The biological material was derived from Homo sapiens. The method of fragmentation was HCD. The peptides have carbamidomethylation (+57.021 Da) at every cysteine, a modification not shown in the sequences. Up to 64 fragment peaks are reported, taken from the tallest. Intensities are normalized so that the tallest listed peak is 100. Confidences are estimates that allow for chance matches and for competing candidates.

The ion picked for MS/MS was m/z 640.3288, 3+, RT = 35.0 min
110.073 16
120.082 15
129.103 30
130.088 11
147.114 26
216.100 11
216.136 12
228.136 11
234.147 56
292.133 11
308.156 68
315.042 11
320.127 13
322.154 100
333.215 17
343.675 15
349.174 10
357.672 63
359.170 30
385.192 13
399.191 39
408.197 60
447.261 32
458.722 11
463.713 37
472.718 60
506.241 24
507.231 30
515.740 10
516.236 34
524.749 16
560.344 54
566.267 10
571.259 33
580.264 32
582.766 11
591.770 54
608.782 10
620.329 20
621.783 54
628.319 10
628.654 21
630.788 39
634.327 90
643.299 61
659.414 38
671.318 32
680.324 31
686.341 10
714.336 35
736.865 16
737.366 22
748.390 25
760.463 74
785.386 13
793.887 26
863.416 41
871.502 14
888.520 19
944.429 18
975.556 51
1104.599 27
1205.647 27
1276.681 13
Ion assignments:
147.114: y1
234.147: y2
333.215: y3
447.261: y4
560.344: y5
659.414: y6
760.463: y7
888.520: y8
975.556: y9
1104.599: y10
1205.647: y11
1276.681: y12
359.170: b3
506.241: b4
643.299: b5
322.154: b5^2+
714.336: b6
357.672: b6^2+
408.197: b7^2+
944.429: b8
472.718: b8^2+
516.236: b9^2+
580.264: b10^2+
630.788: b11^2+
680.324: b12^2+
736.865: b13^2+
793.887: b14^2+
129.103: y1-18
130.088: y1-17
216.136: y2-18
871.502: y8-17
399.191: b7-18^2+
463.713: b8-18^2+
507.231: b9-18^2+
571.259: b10-18^2+
621.783: b11-18^2+
671.318: b12-18^2+
686.341: a6
634.327: precursor-18^3+
216.100: int SQ
228.136: int LN
110.073: imm H
120.082: imm F
737.366: b13^2+ isotope
Best hit: SRDFHATESQTVLNVSK
Match confidence: 99%
Could also be: none in contention
PTMs: none | Formula: C81H131N25O29 | Calculated mass: 1917.9545 Da | Precursor mass error: +5.3 ppm | Intensity explained: 80% | Backbone bonds with an ion: 14 of 16 | Protein match: GRAM domain-containing protein 2B (GRAMD2B, Q96HH9) | Neutral mass: 1917.965 Da | Order not shown by the fragments: S1-D3